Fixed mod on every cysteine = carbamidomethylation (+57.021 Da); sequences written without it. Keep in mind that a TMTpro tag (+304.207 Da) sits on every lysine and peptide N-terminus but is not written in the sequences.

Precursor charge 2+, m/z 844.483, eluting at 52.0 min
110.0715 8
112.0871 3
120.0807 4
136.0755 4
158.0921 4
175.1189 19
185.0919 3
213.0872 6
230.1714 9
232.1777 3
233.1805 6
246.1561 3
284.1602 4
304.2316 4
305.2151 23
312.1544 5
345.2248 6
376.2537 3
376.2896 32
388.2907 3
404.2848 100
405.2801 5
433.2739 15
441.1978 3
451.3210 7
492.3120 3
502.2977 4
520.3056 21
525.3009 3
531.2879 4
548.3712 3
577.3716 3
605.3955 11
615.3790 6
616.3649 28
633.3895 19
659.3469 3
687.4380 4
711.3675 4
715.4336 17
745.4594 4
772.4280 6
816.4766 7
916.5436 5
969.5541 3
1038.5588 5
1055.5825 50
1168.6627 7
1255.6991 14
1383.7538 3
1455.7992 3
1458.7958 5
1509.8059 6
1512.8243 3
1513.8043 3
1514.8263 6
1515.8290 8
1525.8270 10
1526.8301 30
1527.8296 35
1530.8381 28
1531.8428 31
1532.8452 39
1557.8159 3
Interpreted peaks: 175.1189 (y1), 246.1561 (y2), 345.2248 (y3), 531.2879 (y5), 659.3469 (y6), 772.4280 (y7), 1055.5825 (y10), 1168.6627 (y11), 1255.6991 (y12), 433.2739 (b1), 520.3056 (b2), 633.3895 (b3), 916.5436 (b6), 158.0921 (y1-NH3), 1038.5588 (y10-NH3), 502.2977 (b2-H2O), 615.3790 (b3-H2O), 616.3649 (b3-NH3), 405.2801 (a1), 492.3120 (a2), 605.3955 (a3), 284.1602 (internal PSV), 525.3009 (internal PSVLQ), 112.0871 (imm R-NH3), 305.2151 (cleaved tag)
Candidates, best first:
1. QSIPSVLQGEVAR [strong]
Mods: only the fixed ones
Elemental formula: C67[13C]7H127N19[15N]2O23
Share of listed intensity explained: 37%
Protein's organism: Homo sapiens
Observed mass: 1686.951 Da
Residues whose order the peaks leave open: P4-V6, G9-E10

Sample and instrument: The sample originates from Homo sapiens. Sample details: material: cells. Cleavage enzyme: trypsin. For these spectra the fragmentation method was HCD.